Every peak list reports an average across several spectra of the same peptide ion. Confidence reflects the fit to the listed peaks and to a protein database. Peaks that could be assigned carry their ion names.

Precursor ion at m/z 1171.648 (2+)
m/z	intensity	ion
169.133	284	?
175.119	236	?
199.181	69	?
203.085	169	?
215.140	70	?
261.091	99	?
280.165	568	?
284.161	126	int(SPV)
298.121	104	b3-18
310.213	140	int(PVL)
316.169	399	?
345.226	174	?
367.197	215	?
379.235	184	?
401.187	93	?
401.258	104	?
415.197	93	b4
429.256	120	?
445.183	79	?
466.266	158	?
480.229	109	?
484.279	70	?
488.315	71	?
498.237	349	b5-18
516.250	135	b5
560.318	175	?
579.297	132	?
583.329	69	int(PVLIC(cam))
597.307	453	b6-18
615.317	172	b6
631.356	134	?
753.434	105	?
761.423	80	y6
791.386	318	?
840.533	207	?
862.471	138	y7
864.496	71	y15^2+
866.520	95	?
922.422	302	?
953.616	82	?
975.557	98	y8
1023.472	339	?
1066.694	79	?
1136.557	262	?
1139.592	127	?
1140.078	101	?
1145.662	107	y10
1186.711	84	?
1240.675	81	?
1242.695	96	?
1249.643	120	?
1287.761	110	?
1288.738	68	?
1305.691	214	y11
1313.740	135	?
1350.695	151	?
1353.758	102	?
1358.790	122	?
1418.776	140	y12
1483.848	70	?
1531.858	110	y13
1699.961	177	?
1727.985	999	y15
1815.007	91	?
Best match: MSPVTVPVLIC(cam)GLLTC(cam)LLVEK (prob. 0.99)
Mods: carbamidomethylation on C11 and carbamidomethylation on C16
Calculated monoisotopic mass: 2341.2823 Da
Explained intensity: 34%
Bonds covered: 10 of 20
Protein match: Na(+)/H(+) antiporter NhaB (nhaB, P0AFA7)
Order not fixed by the main ion series: M1-V4, P7-V8, G12-L13, C16-K21

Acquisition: Organism: Escherichia coli. Precursor fragmentation: HCD.